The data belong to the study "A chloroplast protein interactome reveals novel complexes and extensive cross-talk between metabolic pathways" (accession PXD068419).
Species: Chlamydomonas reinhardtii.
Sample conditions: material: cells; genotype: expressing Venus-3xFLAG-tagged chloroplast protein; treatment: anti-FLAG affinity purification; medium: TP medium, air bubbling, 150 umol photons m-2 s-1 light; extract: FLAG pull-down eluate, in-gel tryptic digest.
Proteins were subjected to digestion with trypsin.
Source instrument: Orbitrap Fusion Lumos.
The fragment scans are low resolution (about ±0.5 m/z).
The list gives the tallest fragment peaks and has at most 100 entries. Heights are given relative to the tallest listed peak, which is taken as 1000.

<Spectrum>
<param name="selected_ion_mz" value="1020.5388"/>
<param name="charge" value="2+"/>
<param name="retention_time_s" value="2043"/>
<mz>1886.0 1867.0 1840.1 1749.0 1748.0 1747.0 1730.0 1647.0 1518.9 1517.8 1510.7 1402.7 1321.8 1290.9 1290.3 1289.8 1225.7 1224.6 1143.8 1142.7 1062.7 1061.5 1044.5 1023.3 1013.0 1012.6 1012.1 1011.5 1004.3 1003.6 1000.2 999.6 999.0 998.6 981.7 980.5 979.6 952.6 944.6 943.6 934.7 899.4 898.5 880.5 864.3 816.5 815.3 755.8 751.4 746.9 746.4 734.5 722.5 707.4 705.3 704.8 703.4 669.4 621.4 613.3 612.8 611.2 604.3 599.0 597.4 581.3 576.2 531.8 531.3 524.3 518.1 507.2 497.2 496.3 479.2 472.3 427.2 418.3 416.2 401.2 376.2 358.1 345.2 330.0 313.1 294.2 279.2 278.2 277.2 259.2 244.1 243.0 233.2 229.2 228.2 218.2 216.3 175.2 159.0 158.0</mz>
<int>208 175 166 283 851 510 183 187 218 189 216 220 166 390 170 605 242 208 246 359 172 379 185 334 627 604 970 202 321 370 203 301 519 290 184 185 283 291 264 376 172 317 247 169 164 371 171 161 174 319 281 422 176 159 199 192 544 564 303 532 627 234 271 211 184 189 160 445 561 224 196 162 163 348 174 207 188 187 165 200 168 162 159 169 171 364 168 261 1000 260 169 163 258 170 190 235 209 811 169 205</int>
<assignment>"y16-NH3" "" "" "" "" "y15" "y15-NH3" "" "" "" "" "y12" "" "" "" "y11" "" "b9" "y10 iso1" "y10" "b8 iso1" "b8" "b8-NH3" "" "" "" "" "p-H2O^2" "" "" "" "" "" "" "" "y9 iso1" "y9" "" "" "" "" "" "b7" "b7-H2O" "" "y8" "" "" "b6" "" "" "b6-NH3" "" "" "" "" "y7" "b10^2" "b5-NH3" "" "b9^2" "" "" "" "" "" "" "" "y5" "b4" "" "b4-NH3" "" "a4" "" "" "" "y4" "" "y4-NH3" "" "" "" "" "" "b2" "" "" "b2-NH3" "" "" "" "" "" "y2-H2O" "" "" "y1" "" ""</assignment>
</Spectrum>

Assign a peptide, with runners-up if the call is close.
HRTENIFYYLATIATAR (0.99)